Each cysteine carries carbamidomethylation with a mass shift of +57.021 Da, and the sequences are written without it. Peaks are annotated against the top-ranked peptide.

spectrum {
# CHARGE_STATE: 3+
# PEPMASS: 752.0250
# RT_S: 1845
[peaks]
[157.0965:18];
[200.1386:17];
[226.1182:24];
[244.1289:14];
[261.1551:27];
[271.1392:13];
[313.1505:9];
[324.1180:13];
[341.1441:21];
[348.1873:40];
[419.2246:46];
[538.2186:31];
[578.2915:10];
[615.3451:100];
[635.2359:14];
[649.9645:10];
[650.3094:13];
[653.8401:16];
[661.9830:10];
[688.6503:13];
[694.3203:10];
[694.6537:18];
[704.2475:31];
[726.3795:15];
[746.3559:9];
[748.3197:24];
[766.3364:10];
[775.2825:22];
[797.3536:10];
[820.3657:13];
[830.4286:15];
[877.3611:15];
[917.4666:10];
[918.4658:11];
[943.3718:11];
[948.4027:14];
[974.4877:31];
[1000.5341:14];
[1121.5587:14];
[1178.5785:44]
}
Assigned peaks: 261.16 = y2 | 348.19 = y3 | 419.22 = y4 | 615.35 = y6 | 830.43 = y8 | 917.47 = y9 | 974.49 = y10 | 1121.56 = y11 | 1178.58 = y12 | 653.84 = y13^2+ | 661.98 = y19^3+ | 157.10 = b2 | 271.14 = b3 | 635.24 = b6 | 748.32 = b7 | 877.36 = b8 | 948.40 = b9 | 820.37 = b16^2+ | 244.13 = y2-17 | 726.38 = y7-17 | 746.36 = precursor-17^3+ | 200.14 = int AK | 226.12 = int QP | 313.15 = int SQP | 918.47 = y9 13C
Proposed peptide: GVNPENLEAKGFGSSQPVASNK with an aluminium ion in place of three protons (+23.958 Da); the site is not settled 90%
Protein match: OmpA/MotB domain protein (Fjoh_0697, A5FM39) | Protein's organism: Flavobacterium johnsoniae | Observed mass: 2253.053 Da

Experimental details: The origin of the sample is Flavobacterium johnsoniae UW101. Sample details: strain: UW101; extract: SDS-PAGE gel bands, trypsin digest. Digestion was done with trypsin. Data were collected on Orbitrap Fusion Lumos.